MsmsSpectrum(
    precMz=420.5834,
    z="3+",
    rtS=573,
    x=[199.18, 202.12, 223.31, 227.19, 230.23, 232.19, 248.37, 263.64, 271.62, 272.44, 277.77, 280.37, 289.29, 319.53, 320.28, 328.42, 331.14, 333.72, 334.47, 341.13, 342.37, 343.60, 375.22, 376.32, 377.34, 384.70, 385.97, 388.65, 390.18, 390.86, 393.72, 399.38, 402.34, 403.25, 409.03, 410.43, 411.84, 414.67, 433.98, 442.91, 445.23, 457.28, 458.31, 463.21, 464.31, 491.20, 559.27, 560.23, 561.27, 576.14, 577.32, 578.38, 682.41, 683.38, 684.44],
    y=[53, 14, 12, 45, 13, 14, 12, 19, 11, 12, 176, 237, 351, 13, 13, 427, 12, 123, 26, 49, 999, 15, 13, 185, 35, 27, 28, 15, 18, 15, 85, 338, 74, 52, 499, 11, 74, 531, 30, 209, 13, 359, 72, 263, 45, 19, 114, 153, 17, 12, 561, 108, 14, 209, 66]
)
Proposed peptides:
  (tmt)-INPENSK(tmt) [confident]
Formula: C49[13C]8H96N12[15N]2O17
Calculated monoisotopic mass: 1258.7287 Da
Error: -0.3 ppm
Explained intensity: 72%
Backbone bonds with an ion: 5 of 6
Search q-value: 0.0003
Species: Homo sapiens
Measured neutral mass: 1258.728 Da
Order not fixed by the main ion series: I1-N2
Ion assignments: [(277.77, "b3++"), (289.29, "y3++"), (342.37, "b4++"), (376.32, "y1"), (377.34, "y1 M+1"), (393.72, "y5-NH3++ or y5-H2O++"), (399.38, "b5++"), (402.34, "y5++"), (414.67, "precursor-H2O+++"), (442.91, "b6++"), (457.28, "b2"), (458.31, "b2 M+1"), (463.21, "y2"), (464.31, "y2 M+1"), (559.27, "y3-H2O"), (560.23, "y3-NH3"), (561.27, "y3-NH3 M+1"), (577.32, "y3"), (578.38, "y3 M+1"), (683.38, "b4"), (684.44, "b4 M+1")]

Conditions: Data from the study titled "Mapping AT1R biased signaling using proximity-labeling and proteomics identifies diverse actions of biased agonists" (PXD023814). The analysed material came from Homo sapiens. Sample conditions: material: cells (streptavidin-enriched proximity-labeled proteins); genotype: doxycycline-inducible AT1R-APEX overexpression; extract: biotin-streptavidin enrichment; method: TMT multiplexed labeling, Orbitrap. The proteins were cleaved with trypsin. The technique used to fragment the peptides was CID. Low-resolution MS/MS; allow 0.5 m/z on fragment masses.